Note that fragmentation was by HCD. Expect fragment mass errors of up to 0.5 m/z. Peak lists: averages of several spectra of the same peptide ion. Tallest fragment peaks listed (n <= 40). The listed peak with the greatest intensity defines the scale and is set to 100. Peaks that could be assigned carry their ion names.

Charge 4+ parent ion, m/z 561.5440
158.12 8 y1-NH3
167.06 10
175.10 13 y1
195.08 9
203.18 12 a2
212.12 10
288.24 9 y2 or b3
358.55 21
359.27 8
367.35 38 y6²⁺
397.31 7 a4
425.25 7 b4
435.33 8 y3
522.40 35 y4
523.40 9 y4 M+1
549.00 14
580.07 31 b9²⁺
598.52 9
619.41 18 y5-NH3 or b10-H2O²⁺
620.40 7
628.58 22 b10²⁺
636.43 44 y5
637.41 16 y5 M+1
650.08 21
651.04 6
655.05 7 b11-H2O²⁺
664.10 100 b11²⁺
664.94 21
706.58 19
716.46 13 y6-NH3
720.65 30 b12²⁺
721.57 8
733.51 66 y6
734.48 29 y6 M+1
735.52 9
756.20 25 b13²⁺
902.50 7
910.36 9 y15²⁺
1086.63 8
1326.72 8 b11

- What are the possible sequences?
  MVGHYWLRDPALAPNSFLR
Conf.: 99%

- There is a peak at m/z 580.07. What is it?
  The peak at m/z 580.07 is b9²⁺: the first 9 residues (MVGHYWLRD), charge 2+.

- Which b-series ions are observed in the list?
  b4, b9, b10, b11, b12 and b13.